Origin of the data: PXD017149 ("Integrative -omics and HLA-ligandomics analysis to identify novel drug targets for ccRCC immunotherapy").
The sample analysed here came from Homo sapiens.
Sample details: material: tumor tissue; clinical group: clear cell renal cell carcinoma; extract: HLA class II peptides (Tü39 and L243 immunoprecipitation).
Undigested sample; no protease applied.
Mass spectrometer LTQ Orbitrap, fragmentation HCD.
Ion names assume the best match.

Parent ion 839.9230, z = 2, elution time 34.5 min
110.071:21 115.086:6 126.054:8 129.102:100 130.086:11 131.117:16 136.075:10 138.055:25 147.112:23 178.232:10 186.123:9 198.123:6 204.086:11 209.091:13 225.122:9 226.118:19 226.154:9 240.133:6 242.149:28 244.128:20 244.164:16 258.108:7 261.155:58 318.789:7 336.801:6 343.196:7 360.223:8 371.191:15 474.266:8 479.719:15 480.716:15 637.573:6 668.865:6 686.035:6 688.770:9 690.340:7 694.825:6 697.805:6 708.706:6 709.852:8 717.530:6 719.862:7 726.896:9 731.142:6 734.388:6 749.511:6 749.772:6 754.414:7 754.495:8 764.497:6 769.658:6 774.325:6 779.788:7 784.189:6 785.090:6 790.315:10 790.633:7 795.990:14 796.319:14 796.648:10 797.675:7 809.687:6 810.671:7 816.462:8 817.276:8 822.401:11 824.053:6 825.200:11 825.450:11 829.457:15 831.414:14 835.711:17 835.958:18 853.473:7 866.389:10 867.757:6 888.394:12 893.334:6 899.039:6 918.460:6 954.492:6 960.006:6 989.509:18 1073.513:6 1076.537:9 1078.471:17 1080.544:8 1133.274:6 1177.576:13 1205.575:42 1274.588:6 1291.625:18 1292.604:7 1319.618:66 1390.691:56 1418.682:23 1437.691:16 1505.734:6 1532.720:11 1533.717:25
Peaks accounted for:
mz,ion
147.11,y1
261.16,y2
360.22,y3
474.27,y4
690.34,y6
1080.54,y9
1437.69,y12
242.15,b2
371.19,b3
918.46,b7
989.51,b8
1076.54,b9
1205.58,b10
1319.62,b11
1418.68,b12
709.85,b12^2
1532.72,b13
129.10,y1-18
130.09,y1-17
244.13,y2-17
1291.63,y11-17
225.12,b2-17
343.20,a3
1177.58,a10
1390.69,a12
831.41,prec-17^2
136.08,Y immonium
Sequence: LQEIDRYASENVNK 0.99
Mods: none
Elemental formula: C71H115N21O26
Theoretical neutral mass: 1677.8322 Da
Error: -0.5 ppm
Intensity explained: 47%
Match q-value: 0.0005
Residues whose order the peaks leave open: L1-Q2, I4-D5, R6-Y7